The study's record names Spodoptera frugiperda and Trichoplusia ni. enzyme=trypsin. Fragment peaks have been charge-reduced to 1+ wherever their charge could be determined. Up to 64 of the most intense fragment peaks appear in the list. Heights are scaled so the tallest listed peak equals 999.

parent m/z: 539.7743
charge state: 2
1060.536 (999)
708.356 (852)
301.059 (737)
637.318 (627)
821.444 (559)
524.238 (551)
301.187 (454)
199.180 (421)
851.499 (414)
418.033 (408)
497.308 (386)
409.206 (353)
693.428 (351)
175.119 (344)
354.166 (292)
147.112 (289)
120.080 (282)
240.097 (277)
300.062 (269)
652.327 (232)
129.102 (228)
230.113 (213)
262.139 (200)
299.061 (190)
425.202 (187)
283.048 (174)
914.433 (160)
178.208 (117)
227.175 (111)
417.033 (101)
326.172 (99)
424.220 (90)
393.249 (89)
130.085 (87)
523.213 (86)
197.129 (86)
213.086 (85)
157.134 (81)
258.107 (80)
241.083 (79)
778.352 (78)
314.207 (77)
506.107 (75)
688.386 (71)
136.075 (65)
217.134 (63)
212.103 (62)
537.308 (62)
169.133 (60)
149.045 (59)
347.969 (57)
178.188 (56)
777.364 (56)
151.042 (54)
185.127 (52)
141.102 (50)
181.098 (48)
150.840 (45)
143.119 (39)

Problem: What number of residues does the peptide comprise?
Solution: Number of residues: 9.

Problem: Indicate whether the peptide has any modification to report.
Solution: No modification to report.

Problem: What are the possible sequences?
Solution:
  QEIAIDFDK (0.99)

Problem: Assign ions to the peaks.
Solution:
120.080,immonium F
129.102,y1-H2O
130.085,y1-NH3
147.112,y1
157.134,internal-IA-CO
185.127,internal-IA
230.113,a2
240.097,b2-H2O
241.083,b2-NH3
258.107,b2
262.139,y2
354.166,b3-NH3
409.206,y3
424.220,b4-H2O
425.202,b4-NH3
524.238,y4
537.308,b5-H2O
637.318,y5
652.327,b6-H2O
708.356,y6
821.444,y7
914.433,b8-H2O

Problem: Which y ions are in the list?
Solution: y1, y2, y3, y4, y5, y6 and y7.